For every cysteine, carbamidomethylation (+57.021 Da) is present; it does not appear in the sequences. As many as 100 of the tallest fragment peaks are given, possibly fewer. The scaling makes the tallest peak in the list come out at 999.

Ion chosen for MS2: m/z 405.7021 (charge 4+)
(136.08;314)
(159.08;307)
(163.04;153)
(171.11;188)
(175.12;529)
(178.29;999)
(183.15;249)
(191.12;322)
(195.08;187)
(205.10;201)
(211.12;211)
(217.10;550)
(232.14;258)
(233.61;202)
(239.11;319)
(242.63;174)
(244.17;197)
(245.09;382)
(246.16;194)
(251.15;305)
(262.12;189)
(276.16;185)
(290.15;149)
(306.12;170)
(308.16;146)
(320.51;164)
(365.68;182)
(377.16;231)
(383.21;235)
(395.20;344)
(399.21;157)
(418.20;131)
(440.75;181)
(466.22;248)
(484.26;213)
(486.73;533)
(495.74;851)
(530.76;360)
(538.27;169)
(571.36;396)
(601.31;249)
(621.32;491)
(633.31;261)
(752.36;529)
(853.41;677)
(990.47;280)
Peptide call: SAFNPLHTMHTHAR, 0.99
PTMs: none
Molecular formula: C70H106N24O19S
Monoisotopic mass: 1618.7787 Da
Share of listed intensity explained: 37%
Bonds covered: 9 of 13
Protein's organism: Escherichia coli
Precursor neutral mass: 1618.779 Da
Stretches of unproven order: S1-A2, F3-L6
Assigned peaks: b2 (159.08) | y1 (175.12) | y4++ (242.63) | y2 (246.16) | y3 (383.21) | y7-H2O++ (418.20) | y4 (484.26) | y8-H2O++ (486.73) | y8++ (495.74) | y5 (621.32) | y6 (752.36) | y7 (853.41) | y8 (990.47)

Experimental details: The sample under study is from Escherichia coli. Sample details: run type: fraction series; strain: K12; material: affinity pull-down eluate from cell lysate; genotype: SPA-tagged nusG; treatment: anti-FLAG pull-down, bait NusG; extract: sulfo-SDA crosslinked tryptic peptides, peptide size exclusion fraction; fraction: SEC fraction 10. Proteins were cut into peptides with trypsin. The instrument was Orbitrap Fusion Lumos.